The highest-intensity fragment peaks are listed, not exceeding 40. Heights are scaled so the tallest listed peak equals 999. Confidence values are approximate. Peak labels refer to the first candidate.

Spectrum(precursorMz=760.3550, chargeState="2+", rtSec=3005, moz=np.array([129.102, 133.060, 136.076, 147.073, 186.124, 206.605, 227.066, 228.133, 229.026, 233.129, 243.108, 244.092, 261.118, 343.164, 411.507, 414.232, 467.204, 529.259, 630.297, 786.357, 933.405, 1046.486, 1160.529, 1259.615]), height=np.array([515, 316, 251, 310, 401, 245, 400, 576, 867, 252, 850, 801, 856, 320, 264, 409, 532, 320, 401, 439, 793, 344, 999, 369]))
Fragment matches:
* 133.060 = y1 +N
* 261.118 = y2 +Q
* 186.124 = b1 +[Carbamidomethyl]-K
* 414.232 = b3 +EV
* 529.259 = b4 +D
* 786.357 = b6 +EQ
* 933.405 = b7 +M[Oxidation]
* 467.204 = b7++
* 1046.486 = b8 +L
* 1160.529 = b9 +N
* 1259.615 = b10 +V
* 630.297 = b10++
* 243.108 = y2-H2O
* 244.092 = y2-NH3
* 343.164 = y3-NH3
* 228.133 = internal LN
Assignment: [Carbamidomethyl]-KEVDEQM[Oxidation]LNVQN (0.50) or KE[Carbamidomethyl]VDEQM[Oxidation]LNVQN (0.15) or K[Carbamidomethyl]EVDEQM[Oxidation]LNVQN (0.15) or KEVD[Carbamidomethyl]EQM[Oxidation]LNVQN (0.05)
The site of the modification is ambiguous.
Observed mass: 1518.695 Da

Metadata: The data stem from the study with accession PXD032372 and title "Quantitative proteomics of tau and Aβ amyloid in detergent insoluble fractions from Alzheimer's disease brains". The sample analysed here came from Homo sapiens. Recorded for this sample: material: frontal cortex; clinical group: Alzheimer's disease. The enzyme used for digestion was Lys-N. Instrument: Orbitrap Eclipse (fragmentation by HCD).